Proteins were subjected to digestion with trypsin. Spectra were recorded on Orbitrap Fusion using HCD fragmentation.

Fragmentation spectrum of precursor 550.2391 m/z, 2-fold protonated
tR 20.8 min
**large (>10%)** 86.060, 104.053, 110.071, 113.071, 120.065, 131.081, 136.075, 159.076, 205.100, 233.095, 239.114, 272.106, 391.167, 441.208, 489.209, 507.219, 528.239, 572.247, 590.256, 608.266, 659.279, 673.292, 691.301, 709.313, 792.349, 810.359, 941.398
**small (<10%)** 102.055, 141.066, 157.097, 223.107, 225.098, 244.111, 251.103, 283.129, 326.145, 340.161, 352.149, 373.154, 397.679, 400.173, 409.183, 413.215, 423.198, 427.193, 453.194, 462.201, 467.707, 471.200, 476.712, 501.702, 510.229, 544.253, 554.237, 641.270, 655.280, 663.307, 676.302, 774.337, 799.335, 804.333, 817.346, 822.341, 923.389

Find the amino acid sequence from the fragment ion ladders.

The neutral mass is 1098.464 Da for the 2+ precursor at m/z 550.2391.

From a start of water plus a proton (19.018), the y ions read from the C-terminal end:
y1 120.065: +101.047 = T
y2 283.129: +163.064 = Y
y4 507.219: +224.090 = a gap (could be H + S, in either order)
y5 608.266: +101.047 = T
y6 709.313: +101.047 = T
y7 810.359: +101.046 = T
y8 941.398: +131.039 = M
Interval from the last y ion to the full peptide (MH+): 158.07 = a gap (could be A + S, or G + T, in either order)

The b series goes from the N-terminus, and its starting value is a proton (1.007):
b2 159.076: +158.069 = a gap (could be A + S, or G + T, in either order)
b4 391.167: +232.091 = a gap (could be M + T, in either order)
b? 817.346: +426.179 = a gap of unknown composition
What remains between the final b ion and the whole peptide (MH+, less water)? 264.11 = a gap (could be T + Y, in either order)

Partial sequence: [158.069 Da]MTTT[224.090 Da]YT.

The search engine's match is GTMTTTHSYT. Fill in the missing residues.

158.069 Da is GT, whose residues add up to 158.069.
224.090 Da is HS, whose residues add up to 224.091.
The peptide's calculated mass is 1098.465 Da.

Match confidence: firm, 99%
Peak assignments:
m/z 104.053: imm. M
m/z 810.359: y(7)
m/z 120.065: y(1)
m/z 131.081: a(2)
m/z 159.076: b(2)
m/z 709.313: y(6)
m/z 136.075: imm. Y
m/z 507.219: y(4)
m/z 272.106: b(3)-H2O
m/z 691.301: y(6)-H2O
m/z 941.398: y(8)
m/z 205.100: internal-TM-CO
m/z 110.071: imm. H
m/z 608.266: y(5)
m/z 233.095: internal-TM
m/z 792.349: y(7)-H2O
m/z 239.114: internal-TH
m/z 441.208: internal-TTTH
m/z 590.256: y(5)-H2O
m/z 391.167: b(4)
m/z 489.209: y(4)-H2O
m/z 225.098: internal-HS
m/z 427.193: internal-TTHS
m/z 923.389: y(8)-H2O
m/z 340.161: internal-TTH
m/z 223.107: internal-SY-CO
m/z 141.066: b(2)-H2O
m/z 799.335: b(8)-H2O
m/z 326.145: internal-THS
m/z 102.055: y(1)-H2O
m/z 462.201: y(8)-H2O^2
m/z 817.346: b(8)
m/z 400.173: b(8)-H2O^2
m/z 283.129: y(2)
m/z 471.200: y(8)^2
m/z 352.149: y(3)-H2O
m/z 409.183: b(8)^2
m/z 373.154: b(4)-H2O
m/z 251.103: internal-SY